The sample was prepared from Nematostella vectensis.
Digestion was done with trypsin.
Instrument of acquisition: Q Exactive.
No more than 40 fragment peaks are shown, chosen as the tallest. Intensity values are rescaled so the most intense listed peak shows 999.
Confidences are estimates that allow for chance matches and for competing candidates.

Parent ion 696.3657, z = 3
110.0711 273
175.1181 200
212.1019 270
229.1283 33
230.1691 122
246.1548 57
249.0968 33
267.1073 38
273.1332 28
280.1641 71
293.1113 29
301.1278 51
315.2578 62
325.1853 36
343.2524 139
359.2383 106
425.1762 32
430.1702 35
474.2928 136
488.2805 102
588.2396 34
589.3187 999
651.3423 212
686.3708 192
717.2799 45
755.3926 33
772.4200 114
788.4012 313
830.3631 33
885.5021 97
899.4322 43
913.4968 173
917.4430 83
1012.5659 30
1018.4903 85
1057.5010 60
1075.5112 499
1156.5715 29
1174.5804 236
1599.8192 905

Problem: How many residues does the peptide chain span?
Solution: Residue count: 16.

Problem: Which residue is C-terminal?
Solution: R, that is, arginine.

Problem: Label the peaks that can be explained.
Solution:
* 175.1181 = y1 +R
* 246.1548 = y2 +A
* 359.2383 = y3 +I
* 488.2805 = y4 +E
* 651.3423 = y5 +Y
* 788.4012 = y6 +H
* 917.4430 = y7 +E
* 1018.4903 = y8 +T
* 1075.5112 = y9 +G
* 1174.5804 = y10 +V
* 343.2524 = b1 +(+229.16)-I
* 474.2928 = b2 +M
* 589.3187 = b3 +D
* 686.3708 = b4 +P
* 913.4968 = b6 +NI
* 1012.5659 = b7 +V
* 229.1283 = y2-NH3
* 899.4322 = y7-H2O
* 1057.5010 = y9-H2O
* 1156.5715 = y10-H2O
* 315.2578 = a1
* 885.5021 = a6
* 212.1019 = int. PN
* 249.0968 = int. EH-H2O
* 267.1073 = int. EH
* 273.1332 = int. HY-CO
* 293.1113 = int. YE
* 301.1278 = int. HY
* 325.1853 = int. PNI
* 425.1762 = int. GTEH
* 430.1702 = int. EHY
* 110.0711 = imm H
* 230.1691 = tag ion

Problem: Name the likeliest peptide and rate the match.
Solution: {"(+229.16)-IMDPNIVGTEHYEIAR": "99%"}

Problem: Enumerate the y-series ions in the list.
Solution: y1, y2, y3, y4, y5, y6, y7, y8, y9 and y10.